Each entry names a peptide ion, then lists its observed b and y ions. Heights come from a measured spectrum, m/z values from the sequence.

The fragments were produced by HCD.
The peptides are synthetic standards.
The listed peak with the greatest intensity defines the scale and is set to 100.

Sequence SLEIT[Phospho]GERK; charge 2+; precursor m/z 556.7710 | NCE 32
147.113: 9 y1,
201.123: 100 b2,
303.214: 14 y2,
330.166: 65 b3,
443.250: 5 b4,
456.713: 8 y7²⁺,
489.278: 62 y4,
513.255: 11 y8²⁺,
670.292: 17 y5,
783.376: 18 y6,
912.419: 27 y7

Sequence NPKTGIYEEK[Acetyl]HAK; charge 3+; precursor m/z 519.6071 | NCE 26
147.113: 21 y1,
212.103: 10 b2,
218.150: 19 y2,
263.161: 11 y4²⁺,
306.179: 3 b6²⁺,
327.682: 13 y5²⁺,
340.198: 6 b3,
355.209: 19 y3,
387.711: 10 b7²⁺,
392.203: 17 y6²⁺,
441.246: 3 b4,
452.232: 13 b8²⁺,
473.735: 75 y7²⁺,
498.267: 14 b5,
516.753: 5 b9²⁺,
525.314: 33 y4,
530.277: 3 y8²⁺,
558.788: 19 y9²⁺,
601.806: 2 b10²⁺,
609.312: 70 y10²⁺,
611.351: 81 b6,
654.357: 70 y5,
670.336: 22 b11²⁺,
673.359: 67 y11²⁺,
705.854: 19 b12²⁺,
721.886: 100 y12²⁺,
774.414: 22 b7,
783.400: 83 y6,
903.457: 6 b8,
946.463: 37 y7,
1032.500: 3 b9,
1202.605: 3 b10

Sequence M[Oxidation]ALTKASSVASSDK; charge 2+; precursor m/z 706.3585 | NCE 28
147.113: 28 y1,
219.080: 61 b2,
262.140: 22 y2,
332.164: 79 b3,
349.172: 24 y3,
433.212: 27 b4,
436.204: 33 y4,
507.241: 31 y5,
540.780: 13 y11²⁺,
597.322: 48 y12²⁺,
632.344: 14 b6,
632.841: 10 y13²⁺,
693.341: 11 y7,
780.373: 46 y8,
851.411: 98 y9,
979.505: 58 y10,
1063.545: 9 b11,
1080.553: 100 y11,
1193.637: 20 y12,
1265.604: 17 b13

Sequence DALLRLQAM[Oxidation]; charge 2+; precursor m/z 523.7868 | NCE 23
166.053: 44 y1,
187.071: 35 b2,
237.090: 79 y2,
300.155: 60 b3,
365.149: 10 y3,
374.213: 2 y6²⁺,
405.745: 2 b7²⁺,
413.239: 14 b4,
430.755: 64 y7²⁺,
441.264: 7 b8²⁺,
466.273: 4 y8²⁺,
478.233: 17 y4,
569.341: 23 b5,
634.334: 61 y5,
682.425: 19 b6,
747.418: 100 y6,
810.483: 84 b7,
860.502: 33 y7,
881.520: 47 b8

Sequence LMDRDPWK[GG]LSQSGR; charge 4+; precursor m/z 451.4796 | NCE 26
160.090: 2 y3²⁺,
175.119: 5 y1,
224.119: 2 y4²⁺,
232.140: 11 y2,
245.132: 10 b2,
267.635: 4 y5²⁺,
316.147: 12 b5²⁺,
319.172: 58 y3,
324.177: 5 y6²⁺,
386.190: 2 b8³⁺,
391.544: 4 y9³⁺,
445.246: 29 y7²⁺,
447.231: 49 y4,
452.896: 3 b10³⁺,
457.713: 7 b7²⁺,
495.582: 2 b11³⁺,
516.260: 10 b4,
520.262: 31 y12³⁺,
534.263: 100 y5,
538.286: 8 y8²⁺,
563.942: 44 y13³⁺,
578.782: 25 b8²⁺,
586.812: 46 y9²⁺,
631.287: 25 b5,
635.324: 5 b9²⁺,
647.347: 75 y6,
678.840: 2 b10²⁺,
722.376: 2 y11²⁺,
728.340: 8 b6,
779.890: 4 y12²⁺,
889.485: 8 y7,
914.419: 11 b7

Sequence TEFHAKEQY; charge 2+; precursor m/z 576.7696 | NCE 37
182.081: 36 y1,
231.098: 100 b2,
310.140: 11 y2,
357.682: 1 b6²⁺,
378.166: 6 b3,
388.190: 36 y6²⁺,
461.725: 11 y7²⁺,
486.233: 5 b8²⁺,
515.225: 27 b4,
526.246: 2 y8²⁺,
567.277: 31 y4,
586.262: 30 b5,
638.314: 39 y5,
714.357: 8 b6,
775.373: 27 y6,
843.400: 7 b7,
922.442: 10 y7,
971.458: 3 b8

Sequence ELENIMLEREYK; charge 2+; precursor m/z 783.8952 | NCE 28
147.113: 13 y1,
243.134: 20 b2,
310.176: 40 y2,
372.177: 13 b3,
486.219: 20 b4,
595.320: 20 y4,
598.311: 27 y9²⁺,
599.304: 20 b5,
662.832: 40 y10²⁺,
719.374: 20 y11²⁺,
724.362: 27 y5,
837.446: 40 y6,
968.487: 100 y7,
1081.571: 20 y8,
1195.614: 27 y9,
1257.614: 27 b10,
1324.657: 20 y10,
1420.678: 13 b11

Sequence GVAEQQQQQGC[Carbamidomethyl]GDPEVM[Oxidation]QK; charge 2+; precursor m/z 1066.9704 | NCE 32
147.113: 4 y1,
157.097: 8 b2,
228.134: 14 b3,
275.171: 9 y2,
357.177: 10 b4,
422.207: 46 y3,
485.235: 9 b5,
521.275: 22 y4,
613.294: 10 b6,
650.318: 3 y5,
741.353: 8 b7,
747.371: 100 y6,
862.398: 4 y7,
869.411: 7 b8,
919.419: 12 y8,
997.470: 5 b9,
1054.491: 3 b10,
1079.450: 7 y9,
1136.471: 27 y10,
1214.522: 1 b11,
1264.530: 6 y11,
1386.570: 4 b13,
1392.588: 6 y12,
1520.647: 4 y13,
1648.705: 1 y14

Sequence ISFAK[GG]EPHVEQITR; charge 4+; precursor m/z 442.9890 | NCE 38
175.119: 35 y1,
201.123: 18 b2,
276.167: 47 y2,
389.251: 25 y3,
441.743: 56 y7²⁺,
490.270: 49 y8²⁺,
517.309: 30 y4,
646.352: 65 y5,
675.860: 5 y10²⁺,
711.378: 10 y11²⁺,
745.420: 71 y6,
882.479: 27 y7,
979.532: 100 y8,
1108.575: 17 y9

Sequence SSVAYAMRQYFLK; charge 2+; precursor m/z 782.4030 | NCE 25
147.113: 81 y1,
175.071: 8 b2,
260.197: 67 y2,
274.140: 23 b3,
345.177: 33 b4,
407.265: 37 y3,
497.742: 8 b9²⁺,
508.240: 8 b5,
570.329: 8 y4,
579.277: 40 b6,
610.318: 17 y9²⁺,
645.837: 46 y10²⁺,
652.808: 37 b11²⁺,
695.371: 29 y11²⁺,
698.387: 8 y5,
709.350: 17 b12²⁺,
854.488: 10 y6,
866.419: 15 b8,
985.529: 27 y7,
994.477: 35 b9,
1056.566: 44 y8,
1157.541: 56 b10,
1219.629: 38 y9,
1290.666: 25 y10,
1304.609: 100 b11,
1417.693: 92 b12